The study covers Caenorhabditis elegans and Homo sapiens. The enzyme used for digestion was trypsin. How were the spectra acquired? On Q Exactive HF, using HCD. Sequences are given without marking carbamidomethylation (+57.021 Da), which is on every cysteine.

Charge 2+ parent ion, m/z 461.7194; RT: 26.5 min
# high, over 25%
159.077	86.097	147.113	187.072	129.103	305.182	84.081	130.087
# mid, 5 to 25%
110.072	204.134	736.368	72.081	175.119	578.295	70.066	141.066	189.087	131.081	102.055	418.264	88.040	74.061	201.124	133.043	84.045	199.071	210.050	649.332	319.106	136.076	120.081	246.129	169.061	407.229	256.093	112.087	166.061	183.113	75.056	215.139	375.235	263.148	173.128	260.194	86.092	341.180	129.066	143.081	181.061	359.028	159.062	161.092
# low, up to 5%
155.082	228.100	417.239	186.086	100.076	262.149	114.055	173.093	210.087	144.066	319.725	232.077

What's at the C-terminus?
K (lysine).

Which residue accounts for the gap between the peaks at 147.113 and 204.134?
The step is 57.021; glycine (G) has residue mass 57.021 and matches it.

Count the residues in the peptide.
It contains 9 residues.

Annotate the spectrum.
147.113,y1
204.134,y2
305.182,y3
418.264,y4
578.295,y5
649.332,y6
736.368,y7
187.072,b2
129.103,y1-H2O
130.087,y1-NH3
201.124,y4-NH3++
169.061,b2-H2O
256.093,b3-H2O
88.040,a1
159.077,a2
215.139,int. IT
232.077,int. AC
319.106,int. SAC
74.061,T immonium
84.081,K-NH3 immonium
86.097,L/I immonium
133.043,C(cam) immonium

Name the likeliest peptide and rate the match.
{"DASACITGK": 0.99}